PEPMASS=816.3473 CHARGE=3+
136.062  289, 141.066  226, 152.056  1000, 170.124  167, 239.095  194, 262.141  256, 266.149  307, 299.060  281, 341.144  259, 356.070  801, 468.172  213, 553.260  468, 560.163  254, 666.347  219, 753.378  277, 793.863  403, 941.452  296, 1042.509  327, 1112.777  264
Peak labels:
| m/z | ion |
|---|---|
| 553.260 | y4 |
| 1042.509 | y9 |
| 941.452 | y8 |
| 753.378 | y6 |
| 341.144 | internal PDQ |
| 262.141 | y2 |
| 141.066 | a2 |
| 666.347 | y5 |
| 468.172 | b5 |
Peptide: [Gln->pyro-Glu]-QGSPDQVS[Phospho]PVSEMTSTSLYQDK
Match probability: 70%
Runners-up: [Gln->pyro-Glu]-QGSPDQVSPVS[Phospho]EMTSTSLYQDK (15%)
The peaks do not settle the modification site.
Protein: Microtubule-associated protein 1B (MAP1B, P46821)
Protein positions: 1436-1457
Observed mass: 2446.020 Da

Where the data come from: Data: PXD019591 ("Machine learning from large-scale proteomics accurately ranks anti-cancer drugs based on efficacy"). Sample from Homo sapiens. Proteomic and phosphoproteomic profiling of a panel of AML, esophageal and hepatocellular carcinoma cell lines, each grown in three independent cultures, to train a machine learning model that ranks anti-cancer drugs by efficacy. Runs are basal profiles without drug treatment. The sample: material: cancer cell line. The protease here was trypsin. Mass spectrometer: Q Exactive Plus.